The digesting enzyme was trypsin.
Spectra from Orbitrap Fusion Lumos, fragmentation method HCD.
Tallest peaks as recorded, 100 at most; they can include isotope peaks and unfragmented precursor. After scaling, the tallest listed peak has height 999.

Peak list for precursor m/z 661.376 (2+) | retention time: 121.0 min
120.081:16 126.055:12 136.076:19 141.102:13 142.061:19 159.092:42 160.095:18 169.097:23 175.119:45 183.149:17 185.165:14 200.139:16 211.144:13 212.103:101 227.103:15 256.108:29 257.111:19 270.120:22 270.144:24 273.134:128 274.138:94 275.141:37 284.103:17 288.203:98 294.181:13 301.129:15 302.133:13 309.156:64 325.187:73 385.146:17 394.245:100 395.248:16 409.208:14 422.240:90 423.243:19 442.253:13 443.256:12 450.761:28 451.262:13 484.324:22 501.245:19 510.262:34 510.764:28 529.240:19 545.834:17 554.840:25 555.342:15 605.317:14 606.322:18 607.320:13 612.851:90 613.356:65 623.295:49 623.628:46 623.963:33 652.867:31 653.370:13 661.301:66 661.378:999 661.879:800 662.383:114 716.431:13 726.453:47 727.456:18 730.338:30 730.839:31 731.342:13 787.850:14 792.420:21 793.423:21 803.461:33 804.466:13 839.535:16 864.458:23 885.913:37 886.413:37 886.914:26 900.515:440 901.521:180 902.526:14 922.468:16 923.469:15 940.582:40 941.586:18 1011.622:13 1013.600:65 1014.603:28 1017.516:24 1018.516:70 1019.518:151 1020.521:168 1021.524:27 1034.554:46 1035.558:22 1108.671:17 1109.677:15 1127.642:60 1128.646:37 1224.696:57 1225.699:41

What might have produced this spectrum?
PPNLPSSLVELR - 99%

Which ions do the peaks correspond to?
175.119 = y1, 288.203 = y2, 716.431 = y6, 803.461 = y7, 900.515 = y8, 450.761 = y8(2+), 1013.600 = y9, 1127.642 = y10, 1224.696 = y11, 612.851 = y11(2+), 309.156 = b3, 422.240 = b4, 606.322 = b6, 1034.554 = b10, 1017.516 = b10-17, 394.245 = a4, 652.867 = p-17(2+), 661.378 = p(2+), 325.187 = int. PNL, 395.248 = a4 13C, 423.243 = b4 13C, 451.262 = y8(2+) 13C, 607.320 = b6 13C, 613.356 = y11(2+) 13C, 653.370 = p-17(2+) 13C, 661.879 = p(2+) 13C, 662.383 = p(2+) 13C2, 804.466 = y7 13C, 901.521 = y8 13C, 902.526 = y8 13C2, 1014.603 = y9 13C, 1035.558 = b10 13C, 1128.646 = y10 13C, 1225.699 = y11 13C

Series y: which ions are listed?
y1, y2, y6, y7, y8, y9, y10 and y11.

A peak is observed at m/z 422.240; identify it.
It is b4 at m/z 422.240: the first 4 residues (PPNL), charge 1+.

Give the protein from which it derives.
Biglycan (BGN, P21810), residues 154 to 165.

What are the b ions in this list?
b3, b4, b6 and b10.